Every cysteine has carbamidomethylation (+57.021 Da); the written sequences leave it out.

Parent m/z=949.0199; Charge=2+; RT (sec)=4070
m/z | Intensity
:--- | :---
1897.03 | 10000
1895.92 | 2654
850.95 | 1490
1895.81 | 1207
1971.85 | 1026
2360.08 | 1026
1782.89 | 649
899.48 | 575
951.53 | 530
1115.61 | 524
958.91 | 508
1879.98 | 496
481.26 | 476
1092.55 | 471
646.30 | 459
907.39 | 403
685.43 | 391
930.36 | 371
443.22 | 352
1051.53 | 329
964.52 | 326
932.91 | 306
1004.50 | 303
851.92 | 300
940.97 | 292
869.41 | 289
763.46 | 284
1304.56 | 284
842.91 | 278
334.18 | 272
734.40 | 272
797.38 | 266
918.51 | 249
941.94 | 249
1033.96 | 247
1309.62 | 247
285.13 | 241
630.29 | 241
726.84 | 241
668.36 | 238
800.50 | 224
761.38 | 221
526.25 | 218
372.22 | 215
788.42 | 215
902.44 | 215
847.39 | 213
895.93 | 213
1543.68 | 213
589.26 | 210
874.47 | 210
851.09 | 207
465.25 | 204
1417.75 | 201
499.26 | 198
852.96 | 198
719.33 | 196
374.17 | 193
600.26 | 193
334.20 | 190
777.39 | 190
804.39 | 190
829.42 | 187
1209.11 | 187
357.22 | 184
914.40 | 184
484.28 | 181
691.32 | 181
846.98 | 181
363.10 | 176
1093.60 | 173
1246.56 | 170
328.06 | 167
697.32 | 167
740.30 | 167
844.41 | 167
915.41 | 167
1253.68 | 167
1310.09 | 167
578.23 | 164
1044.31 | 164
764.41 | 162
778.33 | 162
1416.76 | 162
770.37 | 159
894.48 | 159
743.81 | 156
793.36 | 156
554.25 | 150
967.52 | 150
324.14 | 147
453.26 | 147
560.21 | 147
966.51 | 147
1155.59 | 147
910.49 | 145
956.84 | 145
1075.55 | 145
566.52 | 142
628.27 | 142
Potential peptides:
- VPHFSTLSLDDQVALVR, 90%
PTMs: none
Elemental formula: C85H137N23O26
Theoretical neutral mass: 1896.0105 Da
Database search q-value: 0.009
Measured neutral mass: 1896.025 Da
Fragment ions: prec 1897.03; y(15)++ 850.95; y(16)++ 899.48; y(10) 1115.61; b(4) 481.26; y(6) 685.43; b(9)-H2O 964.52; b(3) 334.18; y(13) isotope 1417.75; b(16)-H2O++ 852.96; b(7)-H2O 764.41; y(13) 1416.76; a(4) 453.26

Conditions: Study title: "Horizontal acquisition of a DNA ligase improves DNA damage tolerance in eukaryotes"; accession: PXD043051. Sample: Adineta vaga. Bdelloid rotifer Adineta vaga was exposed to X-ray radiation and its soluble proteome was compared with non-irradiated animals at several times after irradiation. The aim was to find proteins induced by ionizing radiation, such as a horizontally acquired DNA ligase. Sample details: material: whole animal soluble protein extract. The protein sample was treated with trypsin for digestion. The mass spectrometer used for acquisition was timsTOF Pro.